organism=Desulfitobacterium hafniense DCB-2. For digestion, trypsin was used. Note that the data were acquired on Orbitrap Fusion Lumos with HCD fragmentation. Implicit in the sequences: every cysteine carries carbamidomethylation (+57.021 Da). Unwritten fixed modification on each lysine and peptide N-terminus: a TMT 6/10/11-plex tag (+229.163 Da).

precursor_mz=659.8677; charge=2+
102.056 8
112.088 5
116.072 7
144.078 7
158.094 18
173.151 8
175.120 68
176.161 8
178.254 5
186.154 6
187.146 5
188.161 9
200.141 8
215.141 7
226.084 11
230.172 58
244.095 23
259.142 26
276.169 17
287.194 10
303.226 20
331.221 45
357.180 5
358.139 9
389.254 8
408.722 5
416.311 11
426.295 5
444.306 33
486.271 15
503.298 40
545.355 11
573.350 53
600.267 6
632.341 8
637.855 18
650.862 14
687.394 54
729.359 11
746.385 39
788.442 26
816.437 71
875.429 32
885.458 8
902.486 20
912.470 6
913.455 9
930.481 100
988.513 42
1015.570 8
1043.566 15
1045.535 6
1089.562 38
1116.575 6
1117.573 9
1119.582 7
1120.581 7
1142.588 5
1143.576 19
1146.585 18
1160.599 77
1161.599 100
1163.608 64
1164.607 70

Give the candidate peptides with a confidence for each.
TIENENITR
ID confidence: 99%

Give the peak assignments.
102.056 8 immonium E
112.088 5 immonium R-NH3
116.072 7 unassigned
144.078 7 unassigned
158.094 18 y1-NH3
173.151 8 unassigned
175.120 68 y1
176.161 8 unassigned
178.254 5 unassigned
186.154 6 unassigned
187.146 5 internal IT-CO
188.161 9 unassigned
200.141 8 unassigned
215.141 7 internal IT
226.084 11 internal EN-H2O
230.172 58 tag ion
244.095 23 internal EN
259.142 26 y2-NH3
276.169 17 y2
287.194 10 unassigned
303.226 20 a1
331.221 45 b1
357.180 5 internal IEN
358.139 9 internal NEN
389.254 8 y3
408.722 5 unassigned
416.311 11 a2
426.295 5 b2-H2O
444.306 33 b2
486.271 15 y4-NH3
503.298 40 y4
545.355 11 a3
573.350 53 b3
600.267 6 unassigned
632.341 8 y5
637.855 18 unassigned
650.862 14 parent-H2O^2
687.394 54 b4
729.359 11 y6-NH3
746.385 39 y6
788.442 26 a5
816.437 71 b5
875.429 32 y7
885.458 8 unassigned
902.486 20 a6
912.470 6 b6-H2O
913.455 9 b6-NH3
930.481 100 b6
988.513 42 y8
1015.570 8 a7
1043.566 15 b7
1045.535 6 unassigned
1089.562 38 unassigned
1116.575 6 unassigned
1117.573 9 unassigned
1119.582 7 unassigned
1120.581 7 unassigned
1142.588 5 unassigned
1143.576 19 unassigned
1146.585 18 unassigned
1160.599 77 unassigned
1161.599 100 unassigned
1163.608 64 unassigned
1164.607 70 unassigned

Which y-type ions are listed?
y1, y2, y3, y4, y5, y6, y7 and y8.

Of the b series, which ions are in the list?
b1, b2, b3, b4, b5, b6 and b7.